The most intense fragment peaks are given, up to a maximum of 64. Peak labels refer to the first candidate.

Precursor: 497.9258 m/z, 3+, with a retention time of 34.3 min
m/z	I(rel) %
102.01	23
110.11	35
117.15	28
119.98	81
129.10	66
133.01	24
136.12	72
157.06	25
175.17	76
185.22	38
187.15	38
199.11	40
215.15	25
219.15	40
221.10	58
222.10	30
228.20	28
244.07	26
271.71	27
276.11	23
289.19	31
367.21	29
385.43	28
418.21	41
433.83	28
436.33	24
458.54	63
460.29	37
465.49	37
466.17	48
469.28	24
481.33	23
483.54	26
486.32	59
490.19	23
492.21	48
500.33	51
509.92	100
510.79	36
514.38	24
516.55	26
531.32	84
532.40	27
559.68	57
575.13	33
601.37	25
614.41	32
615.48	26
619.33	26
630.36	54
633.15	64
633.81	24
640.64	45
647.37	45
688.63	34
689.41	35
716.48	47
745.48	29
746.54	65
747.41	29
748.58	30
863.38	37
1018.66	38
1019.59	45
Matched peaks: 119.98 is Imm-F; 157.06 is y1-H2O; 175.17 is y1; 228.20 is b2; 244.07 is y6^3 or y4^2; 276.11 is y2; 469.28 is y4-NH3; 486.32 is y4; 492.21 is parent-H2O^3; 509.92 is y8^2; 559.68 is y9^2; 614.41 is y5; 633.15 is y10^2; 1018.66 is y8
Suggested sequence: VQFVC[Carbamidomethyl]EDKPLTR
Confidence: very high, 99%
Chemical formula: C65H106N18O20S | Precursor mass error: +0.3 ppm | Intensity explained: 27% | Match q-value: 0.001 | Protein's organism: Toxoplasma gondii | Observed mass: 1490.756 Da

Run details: The sample originates from Toxoplasma gondii. Digestion enzyme: trypsin. Acquired on Orbitrap Eclipse. Low-resolution MS/MS; allow 0.5 m/z on fragment masses.